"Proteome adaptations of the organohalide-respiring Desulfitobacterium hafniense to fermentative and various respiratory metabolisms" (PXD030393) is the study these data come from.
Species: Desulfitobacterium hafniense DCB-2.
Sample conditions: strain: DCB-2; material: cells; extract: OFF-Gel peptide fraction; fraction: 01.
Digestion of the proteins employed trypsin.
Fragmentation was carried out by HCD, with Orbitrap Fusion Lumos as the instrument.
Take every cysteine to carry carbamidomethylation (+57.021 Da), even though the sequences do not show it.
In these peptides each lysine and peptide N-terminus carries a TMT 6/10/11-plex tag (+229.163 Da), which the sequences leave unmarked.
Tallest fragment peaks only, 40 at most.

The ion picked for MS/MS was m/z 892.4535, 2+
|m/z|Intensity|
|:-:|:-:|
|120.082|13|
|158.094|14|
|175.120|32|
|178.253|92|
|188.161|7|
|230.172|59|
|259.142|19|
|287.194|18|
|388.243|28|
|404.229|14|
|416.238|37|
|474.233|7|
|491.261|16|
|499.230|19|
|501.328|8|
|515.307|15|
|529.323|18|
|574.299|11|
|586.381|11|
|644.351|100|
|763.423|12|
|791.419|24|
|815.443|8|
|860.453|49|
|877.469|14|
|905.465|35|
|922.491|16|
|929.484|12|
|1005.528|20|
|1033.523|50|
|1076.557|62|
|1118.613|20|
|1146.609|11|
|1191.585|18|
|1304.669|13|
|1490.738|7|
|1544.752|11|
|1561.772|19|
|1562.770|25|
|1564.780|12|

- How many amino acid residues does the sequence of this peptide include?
  13 residues in total.

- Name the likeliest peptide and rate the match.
  GELDFNQIM[Oxidation]SQTR, probability 99%

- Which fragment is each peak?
  175.12 -> y1 +R | 404.23 -> y3 +QT | 491.26 -> y4 +S | 287.19 -> b1 +G | 416.24 -> b2 +E | 529.32 -> b3 +L | 644.35 -> b4 +D | 791.42 -> b5 +F | 905.47 -> b6 +N | 1033.52 -> b7 +Q | 1146.61 -> b8 +I | 158.09 -> y1-NH3 | 259.14 -> y2-NH3 | 474.23 -> y4-NH3 | 574.30 -> y5-CH4SO | 815.44 -> y7-CH4SO | 929.48 -> y8-CH4SO | 1076.56 -> y9-CH4SO | 1191.59 -> y10-CH4SO | 1304.67 -> y11-CH4SO | 1490.74 -> b11-H2O | 388.24 -> a2 | 501.33 -> a3 | 763.42 -> a5 | 877.47 -> a6 | 1005.53 -> a7 | 1118.61 -> a8 | 860.45 -> precursor-CH4SO 2+ | 120.08 -> imm F | 230.17 -> tag ion

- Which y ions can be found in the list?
  y1, y3 and y4.